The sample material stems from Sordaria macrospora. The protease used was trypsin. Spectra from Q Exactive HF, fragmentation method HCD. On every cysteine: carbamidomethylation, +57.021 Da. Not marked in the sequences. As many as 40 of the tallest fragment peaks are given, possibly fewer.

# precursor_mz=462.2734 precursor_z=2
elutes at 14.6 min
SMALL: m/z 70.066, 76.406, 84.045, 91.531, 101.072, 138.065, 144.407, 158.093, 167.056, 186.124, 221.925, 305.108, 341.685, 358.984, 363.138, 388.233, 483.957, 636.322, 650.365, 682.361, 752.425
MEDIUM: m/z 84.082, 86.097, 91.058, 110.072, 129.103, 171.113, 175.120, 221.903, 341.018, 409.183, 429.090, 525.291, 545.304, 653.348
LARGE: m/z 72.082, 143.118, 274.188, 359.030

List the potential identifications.
KLHGVDVR (good)

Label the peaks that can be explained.
175.120 = y1, 274.188 = y2, 545.304 = y5, 682.361 = y6, 341.685 = y6++, 650.365 = b6, 158.093 = y1-NH3, 409.183 = int(HGVD), 72.082 = Imm-V, 84.082 = Imm-K-NH3, 86.097 = Imm-L/I, 110.072 = Imm-H

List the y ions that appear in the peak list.
y1, y2, y5 and y6.